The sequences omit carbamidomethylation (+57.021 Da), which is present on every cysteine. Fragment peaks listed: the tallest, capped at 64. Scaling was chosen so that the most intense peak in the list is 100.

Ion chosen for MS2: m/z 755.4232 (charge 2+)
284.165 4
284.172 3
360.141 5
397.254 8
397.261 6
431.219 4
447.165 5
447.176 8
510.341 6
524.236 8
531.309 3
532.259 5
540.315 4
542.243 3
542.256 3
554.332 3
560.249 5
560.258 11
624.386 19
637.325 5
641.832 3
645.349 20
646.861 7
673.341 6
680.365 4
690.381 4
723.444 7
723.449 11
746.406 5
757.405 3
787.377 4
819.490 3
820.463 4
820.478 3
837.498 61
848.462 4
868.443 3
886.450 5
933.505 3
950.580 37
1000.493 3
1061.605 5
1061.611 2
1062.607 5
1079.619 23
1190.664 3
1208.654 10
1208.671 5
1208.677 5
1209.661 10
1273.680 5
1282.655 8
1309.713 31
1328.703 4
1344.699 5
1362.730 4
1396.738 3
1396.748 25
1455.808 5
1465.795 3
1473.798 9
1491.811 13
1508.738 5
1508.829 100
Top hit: LSTEEINVNILHK
Est. probability: 0.99
Modifications: none
Formula: C66H112N18O22
Monoisotopic mass: 1508.8199 Da
Precursor error: +7.9 ppm
Intensity explained: 59%
Bond coverage: 11 of 12
Source protein: Translation initiation factor IF-2 (infB, A0A3M7TCL1)
Organism: Chryseobacterium nematophagum
Measured neutral mass: 1508.832 Da
Matched peaks:
837.498 y7
950.580 y8
1309.713 y11
1396.748 y12
1079.619 y9
645.349 a6
624.386 y5
723.449 y6
560.258 b5
1209.661 b11-H2O iso1
1208.654 b11-H2O
397.254 y3
447.176 internal-STEE
673.341 b6
510.341 y4
1208.671 y10
532.259 a5
1062.607 y9-NH3
886.450 b8
746.406 prec-H2O++
360.141 internal-TEE
820.463 y7-NH3
787.377 b7
284.165 b3-H2O
431.219 b4
540.315 y9++
284.172 y2
1000.493 b9
1190.664 y10-H2O
531.309 y9-H2O++
542.243 b5-H2O
868.443 b8-H2O
1061.611 y9-H2O

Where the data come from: The biological material was derived from Chryseobacterium nematophagum. Recorded for this sample: material: culture supernatant (secreted proteins); genotype: wild type; time: overnight culture; extract: TCA precipitation. Proteins were cut into peptides with trypsin. The spectra were recorded on timsTOF HT.